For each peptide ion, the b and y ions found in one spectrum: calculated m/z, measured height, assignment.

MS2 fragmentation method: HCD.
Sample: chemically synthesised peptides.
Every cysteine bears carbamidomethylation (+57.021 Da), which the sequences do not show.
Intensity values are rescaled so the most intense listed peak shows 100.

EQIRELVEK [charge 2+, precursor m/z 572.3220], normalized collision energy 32
147.113 70 y1+
258.108 11 b2+
276.155 48 y2+
328.672 2 b5++
375.224 12 y3+
385.214 9 b6++
434.748 3 b7++
443.771 3 y7++
488.308 7 y4+
507.801 18 y8++
527.294 6 b4+
617.350 3 y5+
656.336 16 b5+
769.420 42 b6+
773.452 8 y6+
868.489 100 b7+
886.536 14 y7+
997.531 84 b8+

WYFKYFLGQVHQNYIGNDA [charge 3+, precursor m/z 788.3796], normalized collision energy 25
205.082 26 y2+
319.125 4 y3+
350.150 10 b2+
376.146 10 y4+
489.230 6 y5+
497.218 4 b3+
625.313 3 b4+
735.372 3 b11++
788.381 100 y14++
799.401 4 b12++
856.423 22 b13++
935.445 4 b6+
937.954 42 b14++
994.496 28 b15++
1007.495 2 y17++
1023.007 10 b16++
1048.529 6 b7+
1080.029 10 b17++
1105.551 2 b8+
1137.542 3 b18++
1332.678 2 b10+
1469.736 2 b11+

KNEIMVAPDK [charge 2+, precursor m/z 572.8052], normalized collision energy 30
147.113 60 y1+
243.145 8 b2+
262.140 42 y2+
359.193 100 y3+
372.188 8 b3+
430.230 54 y4+
485.272 9 b4+
499.752 7 b9++
529.298 24 y5+
616.312 11 b5+
660.339 35 y6+
715.381 14 b6+
773.423 27 y7+
786.418 32 b7+
883.471 2 b8+
902.465 29 y8+
998.498 15 b9+
1016.508 59 y9+

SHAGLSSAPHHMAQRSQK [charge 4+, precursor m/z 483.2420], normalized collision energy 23
147.113 5 y1+
225.098 81 b2+
296.135 20 b3+
407.209 42 y10+++
430.888 5 y11+++
459.898 10 y12+++
488.909 17 y13+++
493.253 12 y8++
526.604 14 y14+++
545.611 50 y15+++
561.783 7 y9++
569.290 100 y16+++
595.285 7 b17+++
610.309 81 y10++
640.305 8 b7+
645.828 13 y11++
689.344 29 y12++
711.342 15 b8+
732.860 35 y13++

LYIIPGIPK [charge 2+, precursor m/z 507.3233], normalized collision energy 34
147.113 6 y1+
244.166 83 y2+
256.166 4 y5++
277.155 72 b2+
357.250 3 y3+
390.239 15 b3+
414.271 3 y4+
511.324 100 y5+
624.408 29 y6+
657.397 4 b6+
737.492 34 y7+
900.555 10 y8+

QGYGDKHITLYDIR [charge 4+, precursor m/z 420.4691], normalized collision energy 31
175.119 19 y1+
186.087 1 b2+
283.650 3 y4++
288.203 100 y2+
340.192 1 y5++
349.151 1 b3+
393.680 1 b7++
403.230 47 y3+
450.222 1 b8++
500.746 3 b9++
557.288 1 b10++
566.293 23 y4+
665.859 1 y11++
679.377 9 y5+
780.425 8 y6+
893.509 1 y7+

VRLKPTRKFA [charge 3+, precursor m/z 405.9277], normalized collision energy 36
237.123 11 y2+
249.182 6 b4++
256.177 79 b2+
297.708 9 b5++
360.214 20 y6++
365.218 9 y3+
369.261 19 b3+
426.282 27 b7++
490.330 44 b8++
497.356 75 b4+
521.319 12 y4+
563.864 7 b9++
622.367 53 y5+
719.420 100 y6+

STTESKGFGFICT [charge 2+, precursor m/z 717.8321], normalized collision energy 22
120.066 2 y1+
189.087 6 b2+
280.096 100 y2+
290.135 1 b3+
393.180 22 y3+
419.177 5 b4+
506.209 4 b5+
521.746 6 b10++
540.249 3 y4+
573.268 1 y10++
578.288 10 b11++
597.270 9 y5+
623.792 12 y11++
634.304 5 b6+
658.303 21 b12++
674.316 1 y12++
691.326 4 b7+
744.339 2 y6+
801.360 5 y7+
838.394 16 b8+
895.416 4 b9+
929.455 4 y8+
1016.487 11 y9+
1042.484 23 b10+
1145.530 5 y10+
1155.568 61 b11+
1246.577 6 y11+
1315.599 1 b12+

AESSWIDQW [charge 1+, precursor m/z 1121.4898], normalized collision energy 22
201.087 1 b2+
288.119 3 b3+
333.156 16 y2+
375.151 4 b4+
448.183 11 y3+
561.230 53 b5+
674.314 90 b6+
747.346 34 y5+
789.341 67 b7+
834.378 12 y6+
917.400 100 b8+
921.410 19 y7+
1050.453 1 y8+

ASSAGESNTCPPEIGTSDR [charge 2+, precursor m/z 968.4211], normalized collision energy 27
159.076 1 b2+
175.119 3 y1+
246.108 1 b3+
290.146 2 y2+
317.146 2 b4+
374.167 2 b5+
377.178 5 y3+
478.226 3 y4+
486.243 1 y9++
503.210 5 b6+
535.247 30 y5+
590.242 3 b7+
648.331 14 y6+
704.285 2 b8+
717.320 1 y13++
777.374 4 y7+
805.332 7 b9+
810.352 2 y15++
845.870 1 y16++
874.427 10 y8+
889.386 1 y17++
965.363 10 b10+
971.479 100 y9+
1062.416 1 b11+
1131.510 17 y10+
1232.558 9 y11+
1288.511 1 b13+
1346.600 6 y12+
1401.595 2 b14+
1433.633 11 y13+
1458.617 1 b15+
1562.675 2 y14+
1619.697 3 y15+

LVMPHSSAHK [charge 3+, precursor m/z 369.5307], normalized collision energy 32
147.113 40 y1+
213.160 23 b2+
284.172 23 y2+
333.670 100 y6++
355.209 6 y3+
382.196 95 y7++
442.241 19 y4+
447.716 9 y8++
529.273 88 y5+
666.332 50 y6+
763.385 71 y7+

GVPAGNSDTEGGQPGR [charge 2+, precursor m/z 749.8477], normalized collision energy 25
157.097 1 b2+
175.119 1 y1+
232.140 1 y2+
254.150 1 b3+
325.187 1 b4+
329.193 4 y3+
382.208 1 b5+
457.252 1 y4+
496.251 1 b6+
514.273 1 y5+
571.295 2 y6+
583.283 1 b7+
587.758 1 y12++
623.276 1 y13++
671.803 100 y14++
698.310 1 b8+
700.337 1 y7+
721.337 1 y15++
799.358 1 b9+
801.385 1 y8+
916.412 1 y9+
928.401 1 b10+
985.422 1 b11+
1003.444 2 y10+
1042.444 1 b12+
1117.487 1 y11+
1170.502 1 b13+
1174.508 3 y12+
1245.545 1 y13+
1324.576 1 b15+
1342.598 2 y14+

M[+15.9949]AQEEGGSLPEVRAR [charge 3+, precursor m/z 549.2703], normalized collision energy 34
175.119 9 y1+
219.080 19 b2+
246.156 3 y2+
251.166 13 y4++
315.688 1 y5++
347.138 18 b3+
364.214 24 y6++
402.257 1 y3+
420.756 9 y7++
464.272 7 y8++
476.181 3 b4+
492.783 18 y9++
501.326 8 y4+
521.294 97 y10++
585.815 76 y11++
605.224 1 b5+
630.368 1 y5+
650.336 100 y12++
714.365 66 y13++
727.421 15 y6+
749.884 34 y14++
840.505 1 y7+
927.537 1 y8+
1041.580 2 y10+
1170.623 1 y11+

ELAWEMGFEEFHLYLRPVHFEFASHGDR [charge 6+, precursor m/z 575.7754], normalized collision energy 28
175.119 40 y1+
242.617 31 y4++
243.134 35 b2+
286.133 29 y5++
314.171 21 b3+
321.651 11 y6++
347.167 40 y3+
395.186 31 y7++
459.707 9 y8++
484.226 35 y4+
500.250 15 b4+
533.241 32 y9++
556.618 6 y14+++
571.258 57 y5+
601.771 11 y10++
610.973 40 y15+++
629.293 30 b5+
642.295 41 y6+
648.667 53 y16+++
694.354 100 y17+++
699.831 11 y12++
743.376 58 y18+++
777.882 9 y13++
786.391 56 y19+++
789.364 45 y7+
829.405 95 y20+++
834.424 14 y14++
878.428 15 y21+++
897.435 58 y22+++
915.955 41 y15++
918.406 23 y8+
941.115 5 y23+++
972.497 36 y16++
1041.027 10 y17++
1065.475 15 y9+